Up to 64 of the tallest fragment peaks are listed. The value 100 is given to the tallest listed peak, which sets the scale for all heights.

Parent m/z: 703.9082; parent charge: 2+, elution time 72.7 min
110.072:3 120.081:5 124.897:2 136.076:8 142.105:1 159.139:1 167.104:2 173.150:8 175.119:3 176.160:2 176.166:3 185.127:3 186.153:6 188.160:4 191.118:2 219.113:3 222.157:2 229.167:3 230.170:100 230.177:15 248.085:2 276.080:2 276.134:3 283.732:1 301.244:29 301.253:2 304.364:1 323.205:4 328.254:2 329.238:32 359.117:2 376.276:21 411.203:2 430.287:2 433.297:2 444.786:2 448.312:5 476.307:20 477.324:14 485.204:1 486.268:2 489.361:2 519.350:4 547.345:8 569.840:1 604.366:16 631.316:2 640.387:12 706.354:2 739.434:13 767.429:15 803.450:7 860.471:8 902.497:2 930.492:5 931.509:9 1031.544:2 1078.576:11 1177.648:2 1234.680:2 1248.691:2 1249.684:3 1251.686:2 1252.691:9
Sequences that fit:
#1 (tmt)-VFAGYYTK(tmt) 0.99
Elemental formula: C63[13C]8H105N11[15N]2O16; Calculated mass: 1405.8011 Da; Precursor error: +0.5 ppm; Bonds covered: 7 of 7; Taxon: Homo sapiens; Residues the ladder does not order: none
Peak identities: {"Imm-F": 120.081, "Imm-Y": 136.076, "internal-FA-28": 191.118, "internal-FA": 219.113, "intact tag": 230.170, "internal-FAG": 276.134, "a1": 301.244, "b1": 329.238, "y1": 376.276, "a2": 448.312, "b2": 476.307, "y2": 477.324, "internal-GYYT": 485.204, "a3": 519.350, "b3": 547.345, "b4": 604.366, "y3": 640.387, "a5": 739.434, "b5": 767.429, "y4": 803.450, "y5": 860.471, "a6": 902.497, "b6": 930.492, "y6": 931.509, "b7": 1031.544, "y7": 1078.576}

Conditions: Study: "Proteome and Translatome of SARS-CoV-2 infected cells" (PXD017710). Taxon: Homo sapiens. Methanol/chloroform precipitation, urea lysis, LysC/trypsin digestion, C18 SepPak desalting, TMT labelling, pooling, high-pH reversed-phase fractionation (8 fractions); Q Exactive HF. Sample conditions: run type: fraction series; material: cells; fraction: 7. Protein cleavage by trypsin. Recorded with HCD fragmentation (instrument: Q Exactive HF).